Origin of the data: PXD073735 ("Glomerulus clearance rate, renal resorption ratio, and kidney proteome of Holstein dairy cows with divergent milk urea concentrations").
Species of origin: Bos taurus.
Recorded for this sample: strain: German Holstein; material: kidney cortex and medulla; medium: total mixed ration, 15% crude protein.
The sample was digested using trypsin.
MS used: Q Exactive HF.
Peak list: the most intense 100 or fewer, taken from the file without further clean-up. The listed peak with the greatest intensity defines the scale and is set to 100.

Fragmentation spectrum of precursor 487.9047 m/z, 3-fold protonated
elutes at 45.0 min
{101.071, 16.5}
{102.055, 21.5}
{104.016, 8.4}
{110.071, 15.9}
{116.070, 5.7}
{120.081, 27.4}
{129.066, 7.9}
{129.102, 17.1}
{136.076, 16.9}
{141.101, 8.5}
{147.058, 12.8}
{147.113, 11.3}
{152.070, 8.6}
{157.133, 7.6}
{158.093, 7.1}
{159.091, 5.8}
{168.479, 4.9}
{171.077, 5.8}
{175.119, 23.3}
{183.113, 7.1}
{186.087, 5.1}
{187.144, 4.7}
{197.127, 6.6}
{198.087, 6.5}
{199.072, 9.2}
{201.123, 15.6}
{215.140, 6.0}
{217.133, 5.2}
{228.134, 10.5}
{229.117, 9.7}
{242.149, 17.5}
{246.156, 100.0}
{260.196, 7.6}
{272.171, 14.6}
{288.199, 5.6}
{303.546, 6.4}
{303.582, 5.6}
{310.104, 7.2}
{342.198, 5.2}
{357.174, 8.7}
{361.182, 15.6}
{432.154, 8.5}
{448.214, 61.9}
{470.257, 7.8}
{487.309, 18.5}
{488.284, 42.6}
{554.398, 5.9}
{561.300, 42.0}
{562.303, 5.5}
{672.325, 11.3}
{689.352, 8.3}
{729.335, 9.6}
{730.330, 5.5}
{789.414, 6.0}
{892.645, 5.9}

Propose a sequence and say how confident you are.
  LDIQC(pam)EQLSDAR [0.99]

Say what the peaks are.
y1+	175.12
y2+	246.16
y3+	361.18
y4+	448.21
y5+	561.30
y6+	689.35
b2+	229.12
b3+	342.20
b4+	470.26
y1-NH3+	158.09
y6-NH3+	672.33
a2+	201.12
int. IQ	242.15
int. DIQ	357.17
int. QC(pam)E	432.15
Q immonium	101.07
E immonium	102.06
y5+ isotope	562.30